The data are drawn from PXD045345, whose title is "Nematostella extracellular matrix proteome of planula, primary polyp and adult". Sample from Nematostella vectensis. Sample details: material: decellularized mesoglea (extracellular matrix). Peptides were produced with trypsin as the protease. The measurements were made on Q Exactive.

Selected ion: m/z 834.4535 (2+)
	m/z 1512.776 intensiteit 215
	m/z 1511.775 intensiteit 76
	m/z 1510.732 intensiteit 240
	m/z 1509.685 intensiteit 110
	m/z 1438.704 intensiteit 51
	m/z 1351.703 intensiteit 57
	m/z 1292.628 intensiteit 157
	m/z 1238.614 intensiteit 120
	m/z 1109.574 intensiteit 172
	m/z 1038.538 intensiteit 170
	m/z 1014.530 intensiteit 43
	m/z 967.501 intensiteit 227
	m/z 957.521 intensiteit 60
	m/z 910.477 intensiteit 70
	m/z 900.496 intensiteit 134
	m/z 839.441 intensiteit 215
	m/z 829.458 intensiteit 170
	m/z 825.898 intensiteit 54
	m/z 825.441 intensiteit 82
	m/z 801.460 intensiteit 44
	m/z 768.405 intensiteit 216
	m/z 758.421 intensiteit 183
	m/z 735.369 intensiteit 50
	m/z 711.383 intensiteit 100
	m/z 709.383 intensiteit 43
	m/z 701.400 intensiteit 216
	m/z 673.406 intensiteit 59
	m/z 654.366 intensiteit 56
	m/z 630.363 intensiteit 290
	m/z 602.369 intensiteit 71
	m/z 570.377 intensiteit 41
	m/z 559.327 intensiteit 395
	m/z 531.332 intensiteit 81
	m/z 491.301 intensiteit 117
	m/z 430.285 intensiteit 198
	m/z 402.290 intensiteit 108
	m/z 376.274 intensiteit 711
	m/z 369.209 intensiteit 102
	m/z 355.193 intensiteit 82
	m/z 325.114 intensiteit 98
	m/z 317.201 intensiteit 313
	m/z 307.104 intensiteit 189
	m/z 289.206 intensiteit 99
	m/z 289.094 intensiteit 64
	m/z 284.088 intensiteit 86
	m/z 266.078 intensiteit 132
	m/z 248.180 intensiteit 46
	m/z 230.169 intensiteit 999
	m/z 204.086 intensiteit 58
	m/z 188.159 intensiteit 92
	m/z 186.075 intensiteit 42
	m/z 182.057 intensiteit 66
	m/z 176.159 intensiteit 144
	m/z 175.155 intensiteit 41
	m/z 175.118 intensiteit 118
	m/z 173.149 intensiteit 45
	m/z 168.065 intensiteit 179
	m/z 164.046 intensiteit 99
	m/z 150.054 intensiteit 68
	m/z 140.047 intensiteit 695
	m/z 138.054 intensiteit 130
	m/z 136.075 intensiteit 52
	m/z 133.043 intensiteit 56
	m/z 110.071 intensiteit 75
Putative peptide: (+229.16)-SIEAAGAAGGYDK(+229.16)
Confidence: 99%
Mods: a TMT 6/10/11-plex tag on the N-terminus and a TMT 6/10/11-plex tag on K13; Chemical formula: C67[13C]8H120N16[15N]2O24; Theoretical neutral mass: 1666.8932 Da; Precursor error: -0.4 ppm; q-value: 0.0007; Protein: Uncharacterized protein (NEMVEDRAFT_v1g243682, A7S917); Protein positions: 296-308; Observed mass: 1666.892 Da
Marked peaks: 136.075 (imm(Y)), 230.169 (tag ion), 289.206 (a1), 317.201 (b1), 376.274 (y1), 402.290 (a2), 430.285 (b2), 491.301 (y2), 531.332 (a3), 559.327 (b3), 602.369 (a4), 630.363 (b4), 654.366 (y3), 673.406 (a5), 701.400 (b5), 711.383 (y4), 758.421 (b6), 768.405 (y5), 801.460 (a7), 825.441 (prec-H2O^2), 829.458 (b7), 839.441 (y6), 900.496 (b8), 910.477 (y7), 957.521 (b9), 967.501 (y8), 1014.530 (b10), 1038.538 (y9), 1109.574 (y10), 1238.614 (y11), 1292.628 (b12), 1351.703 (y12)